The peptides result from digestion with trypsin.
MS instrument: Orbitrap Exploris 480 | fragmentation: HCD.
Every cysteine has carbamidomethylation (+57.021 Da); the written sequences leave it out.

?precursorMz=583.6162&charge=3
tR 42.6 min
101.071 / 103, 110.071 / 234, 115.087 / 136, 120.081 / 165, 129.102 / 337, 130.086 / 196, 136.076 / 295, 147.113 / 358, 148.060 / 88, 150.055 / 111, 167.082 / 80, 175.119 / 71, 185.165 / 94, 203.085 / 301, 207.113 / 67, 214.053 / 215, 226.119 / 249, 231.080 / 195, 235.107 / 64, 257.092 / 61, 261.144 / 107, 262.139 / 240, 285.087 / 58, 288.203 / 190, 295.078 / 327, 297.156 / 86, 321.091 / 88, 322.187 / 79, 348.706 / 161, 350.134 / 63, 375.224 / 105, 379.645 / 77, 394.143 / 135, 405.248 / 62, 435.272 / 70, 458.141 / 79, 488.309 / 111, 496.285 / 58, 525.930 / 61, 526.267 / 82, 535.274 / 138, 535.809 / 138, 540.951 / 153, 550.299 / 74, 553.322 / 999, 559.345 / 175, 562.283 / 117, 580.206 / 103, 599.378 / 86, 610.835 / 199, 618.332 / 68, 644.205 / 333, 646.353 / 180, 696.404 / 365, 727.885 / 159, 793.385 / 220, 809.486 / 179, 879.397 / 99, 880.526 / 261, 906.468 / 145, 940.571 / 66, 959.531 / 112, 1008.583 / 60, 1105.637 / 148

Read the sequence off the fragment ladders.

The 3+ precursor at m/z 583.6162 corresponds to a neutral mass of 1747.827 Da.

The y-ion series, read from the C-terminus, with a start of 19.018 (water plus a proton):
y1 147.113: +128.095 = K
y2 262.139: +115.026 = D
y3 375.224: +113.085 = L/I
y4 488.309: +113.085 = L/I
y5 559.345: +71.036 = A
y6 696.404: +137.059 = H
y7 809.486: +113.082 = L/I
y8 880.526: +71.040 = A
y9 1008.583: +128.057 = Q
y10 1105.637: +97.054 = P
From the final y ion to the whole peptide (MH+): 643.20 = a gap, left open

The b ladder begins at 1.007 (a proton) and is read from the N-terminus:
b2 295.078: +294.071 = perhaps M(+15.99) + M(+15.99)
b3 458.141: +163.063 = Y
b? 644.205: +186.064 = tentatively W, or A + D, or E + G, order unknown

Sequence with mass gaps: [294.071]Y[186.064]PQALHALLDK. L is written for L/I.

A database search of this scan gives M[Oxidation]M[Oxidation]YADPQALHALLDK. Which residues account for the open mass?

The gap of 294.071 is M[Oxidation]M[Oxidation], calculated 294.071.
The gap of 186.064 is AD, calculated 186.064.
Its calculated mass is 1747.827 Da, and the precursor gives 1747.827.

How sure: 99%
Peak assignments:
- y1, 147.113
- y2, 262.139
- y3, 375.224
- y4, 488.309
- y5, 559.345
- y6, 696.404
- y6 2+, 348.706
- y7, 809.486
- y7 2+, 405.248
- y8, 880.526
- y9, 1008.583
- y10, 1105.637
- y10 2+, 553.322
- y11 2+, 610.835
- y12 2+, 646.353
- y13 2+, 727.885
- b2, 295.078
- b3, 458.141
- b5, 644.205
- y1-H2O, 129.102
- y1-NH3, 130.086
- y9-NH3 2+, 496.285
- b2-CH4SO, 231.080
- b3-CH4SO, 394.143
- b5-CH4SO, 580.206
- p-CH4SO 3+, 562.283
- int. YA-CO, 207.113
- int. PQ, 226.119
- int. YA, 235.107
- int. PQA, 297.156
- int. ALH, 322.187
- int. YAD, 350.134
- int. LHAL, 435.272
- int. PQALHA, 618.332
- Imm-Q, 101.071
- Imm-H, 110.071
- Imm-Y, 136.076